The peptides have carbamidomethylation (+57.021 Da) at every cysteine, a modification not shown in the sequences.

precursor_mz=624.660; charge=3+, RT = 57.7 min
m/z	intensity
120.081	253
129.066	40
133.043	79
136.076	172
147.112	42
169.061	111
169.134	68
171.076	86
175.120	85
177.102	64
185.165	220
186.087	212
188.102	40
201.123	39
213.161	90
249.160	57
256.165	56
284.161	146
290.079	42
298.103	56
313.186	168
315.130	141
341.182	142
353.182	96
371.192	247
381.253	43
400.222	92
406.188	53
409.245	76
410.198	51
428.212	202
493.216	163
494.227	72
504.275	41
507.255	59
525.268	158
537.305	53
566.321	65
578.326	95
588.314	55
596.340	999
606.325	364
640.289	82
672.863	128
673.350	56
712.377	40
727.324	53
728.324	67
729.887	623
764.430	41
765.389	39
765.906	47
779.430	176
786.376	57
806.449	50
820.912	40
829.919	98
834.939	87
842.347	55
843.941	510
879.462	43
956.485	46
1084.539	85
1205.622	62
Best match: GQEVPRPQTDFLELSR [confident]
Chemical formula: C81H130N24O27
Monoisotopic mass: 1870.9537 Da
Share of listed intensity explained: 32%
Protein: P2X purinoceptor 7 (P2rx7, Q64663)
Species: Rattus norvegicus
Residues the ladder does not order: G1-Q2, P5-R6, P7-T9, F11-L12, E13-S15
Fragment matches:
mz,ion
729.887,y(12)++
843.941,y(14)++
120.081,imm(F)
186.087,b(2)+
779.430,y(13)++
315.130,b(3)+
169.061,b(2)-NH3+
834.939,y(14)-H2O++
175.120,y(1)+
494.227,b(5)-NH3+
1205.622,y(10)+
298.103,b(3)-NH3+
879.462,y(7)+
764.430,y(6)+
504.275,y(4)+

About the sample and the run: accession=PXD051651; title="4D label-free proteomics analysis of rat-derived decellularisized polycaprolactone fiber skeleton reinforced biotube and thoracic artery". Sample organism: Rattus norvegicus. Decellularized scaffolds trypsin-digested; peptides separated on EASY-nLC 1000 nano-UHPLC, NSI ionization, analysed label-free (4D) on Orbitrap Exploris 480. Experimental condition: material: decellularized polycaprolactone fiber reinforced biotube. Digestion: trypsin. Peptide fragmentation: HCD.